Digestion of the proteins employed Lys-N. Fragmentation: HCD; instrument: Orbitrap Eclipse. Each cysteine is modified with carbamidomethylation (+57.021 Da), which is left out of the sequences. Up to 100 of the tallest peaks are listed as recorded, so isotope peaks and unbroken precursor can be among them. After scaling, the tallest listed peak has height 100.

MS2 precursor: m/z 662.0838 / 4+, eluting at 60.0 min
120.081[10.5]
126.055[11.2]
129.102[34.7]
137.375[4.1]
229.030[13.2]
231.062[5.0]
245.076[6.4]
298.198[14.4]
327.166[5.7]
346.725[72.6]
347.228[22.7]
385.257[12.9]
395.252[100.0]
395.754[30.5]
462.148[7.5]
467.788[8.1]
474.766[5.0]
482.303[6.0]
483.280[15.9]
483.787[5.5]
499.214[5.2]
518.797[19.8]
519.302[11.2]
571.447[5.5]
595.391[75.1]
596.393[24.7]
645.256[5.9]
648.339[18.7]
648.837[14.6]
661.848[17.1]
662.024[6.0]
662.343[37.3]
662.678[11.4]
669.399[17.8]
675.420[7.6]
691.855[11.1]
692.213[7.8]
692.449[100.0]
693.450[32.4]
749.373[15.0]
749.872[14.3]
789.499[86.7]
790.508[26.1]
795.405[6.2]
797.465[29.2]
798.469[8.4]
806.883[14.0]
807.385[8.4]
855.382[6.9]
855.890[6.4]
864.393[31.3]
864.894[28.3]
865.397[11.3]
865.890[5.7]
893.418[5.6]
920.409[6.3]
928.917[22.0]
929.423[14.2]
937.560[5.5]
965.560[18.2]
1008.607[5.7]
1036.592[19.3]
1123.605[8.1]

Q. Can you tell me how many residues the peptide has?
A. 25 amino acid residues.

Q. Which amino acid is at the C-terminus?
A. Leucine or isoleucine [L/I].

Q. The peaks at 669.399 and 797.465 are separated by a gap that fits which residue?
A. The residue matching the gap of 128.066 is glutamine (Q), residue mass 128.059.

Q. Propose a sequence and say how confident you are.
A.
1. KIVRGDQPAASGDSDDDEPPPLPRL (confident)

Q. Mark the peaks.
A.
y6 692.449
y7^2+ 395.252
y7 789.499
y5 595.391
y6^2+ 346.725
y6 isotope 693.450
b17^2+ 864.393
y7^2+ isotope 395.754
b7 797.465
b17^2+ isotope 864.894
y7 isotope 790.508
y5 isotope 596.393
y6^2+ isotope 347.228
b18^2+ 928.917
b10^2+ 518.797
b10 1036.592
b13^2+ 648.339
b9 965.560
b6 669.399
b9^2+ 483.280
b15^2+ 749.373
b13^2+ isotope 648.837
y5^2+ 298.198
b15^2+ isotope 749.872
b18^2+ isotope 929.423
b16^2+ 806.883
y3 385.257
b17^2+ 2nd isotope 865.397
b10^2+ isotope 519.302
b14^2+ 691.855
b7 isotope 798.469
b16^2+ isotope 807.385
b11 1123.605
y6-NH3 675.420
b17-H2O^2+ 855.382
b17-H2O^2+ isotope 855.890
int. DE 245.076
b18-NH3^2+ 920.409
int. PAAS 327.166
a9 937.560
int. PAASGD 499.214
b9-NH3^2+ 474.766
int. DD 231.062

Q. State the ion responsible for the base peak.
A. m/z 692.449 = y6; the last 6 residues (PPLPRL), charge 1+.

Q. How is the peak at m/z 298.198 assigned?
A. That peak, m/z 298.198, is y5^2+: the last 5 residues (PLPRL), charge 2+.